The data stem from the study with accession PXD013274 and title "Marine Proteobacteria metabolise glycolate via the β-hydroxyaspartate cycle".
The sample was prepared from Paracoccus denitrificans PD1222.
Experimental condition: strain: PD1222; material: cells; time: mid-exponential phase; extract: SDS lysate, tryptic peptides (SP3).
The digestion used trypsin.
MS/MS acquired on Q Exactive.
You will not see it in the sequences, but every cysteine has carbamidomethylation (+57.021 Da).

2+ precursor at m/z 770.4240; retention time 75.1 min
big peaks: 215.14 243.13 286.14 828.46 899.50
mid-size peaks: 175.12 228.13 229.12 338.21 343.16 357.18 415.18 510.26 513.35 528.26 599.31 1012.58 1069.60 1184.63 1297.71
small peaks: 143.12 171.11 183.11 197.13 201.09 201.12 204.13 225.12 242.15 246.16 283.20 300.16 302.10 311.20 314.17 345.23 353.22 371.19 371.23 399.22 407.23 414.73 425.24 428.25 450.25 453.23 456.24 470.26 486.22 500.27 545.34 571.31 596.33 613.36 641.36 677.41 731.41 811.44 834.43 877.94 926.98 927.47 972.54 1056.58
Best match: EILDGLAPGETVVAR
Conf.: confident, 99%
Share of listed intensity explained: 75% | Protein match: Transcriptional regulator, Fis family (Pden_3888, A1B8W0) | Position in protein: 360-374 | Taxon: Paracoccus denitrificans | Measured neutral mass: 1538.833 Da | Residues the ladder does not order: E1-I2, G9-E10, T11-V12
What each peak is:
internal GL-CO 143.12
internal GL 171.11
y1 175.12
internal TV-H2O 183.11
internal TV 201.12
a2 215.14
b2-H2O 225.12
internal LD 229.12
internal GLA 242.15
b2 243.13
y2 246.16
internal LDG 286.14
b3-H2O 338.21
y3 345.23
internal DGLA 357.18
internal TVVA 371.23
internal ILDG 399.22
y8++ 414.73
y9++ 450.25
b4-H2O 453.23
b5-H2O 510.26
y5 545.34
a6 613.36
b6 641.36
y7 731.41
y8-NH3 811.44
y8 828.46
y9 899.50
y10 1012.58
y11 1069.60
y12 1184.63
y13 1297.71
Probable co-eluting peptide: GGIDIVSGGTDNHLCLADLRPK/3 at m/z 770.06, with b3 228.13, b4 343.16, b5 456.24, y4 513.35, y8 972.54